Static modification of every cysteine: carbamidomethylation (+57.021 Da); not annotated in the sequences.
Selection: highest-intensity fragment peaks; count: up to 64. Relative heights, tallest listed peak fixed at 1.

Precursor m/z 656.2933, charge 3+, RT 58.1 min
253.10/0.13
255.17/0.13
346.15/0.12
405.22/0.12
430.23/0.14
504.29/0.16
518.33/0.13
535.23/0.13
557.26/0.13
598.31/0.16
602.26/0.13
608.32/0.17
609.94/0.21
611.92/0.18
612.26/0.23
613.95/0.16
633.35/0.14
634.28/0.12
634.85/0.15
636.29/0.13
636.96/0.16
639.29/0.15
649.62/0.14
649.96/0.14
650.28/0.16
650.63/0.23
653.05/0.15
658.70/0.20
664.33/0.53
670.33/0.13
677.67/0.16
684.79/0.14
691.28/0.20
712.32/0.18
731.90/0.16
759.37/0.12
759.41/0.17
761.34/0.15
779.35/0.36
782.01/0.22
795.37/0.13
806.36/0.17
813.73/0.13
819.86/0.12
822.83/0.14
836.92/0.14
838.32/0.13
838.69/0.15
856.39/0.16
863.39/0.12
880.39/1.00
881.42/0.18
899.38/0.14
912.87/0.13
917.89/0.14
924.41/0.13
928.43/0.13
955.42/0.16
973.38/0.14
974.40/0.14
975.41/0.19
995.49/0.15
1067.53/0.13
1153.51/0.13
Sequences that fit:
1. SHFEQ[Deamidated]WGTLTDCVVMR	80%
2. anything else	20%
What each peak is:
mz,ion
880.39,y7
664.33,y5
779.35,y6
650.63,prec-NH3+++
650.28,prec-H2O+++
504.29,y4
761.34,y6-H2O
822.83,b14-NH3++
974.40,b8
535.23,b9-H2O++
405.22,y3
863.39,y7-NH3

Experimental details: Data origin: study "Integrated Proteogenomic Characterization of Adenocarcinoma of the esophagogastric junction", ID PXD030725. The sample was taken from Homo sapiens. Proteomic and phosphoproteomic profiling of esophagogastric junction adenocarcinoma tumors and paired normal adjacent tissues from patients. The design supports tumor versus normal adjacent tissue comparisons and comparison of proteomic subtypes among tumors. Conditions of this sample: material: esophagogastric junction tissue. Enzyme used for proteolysis: trypsin. MS/MS acquired on autoflex.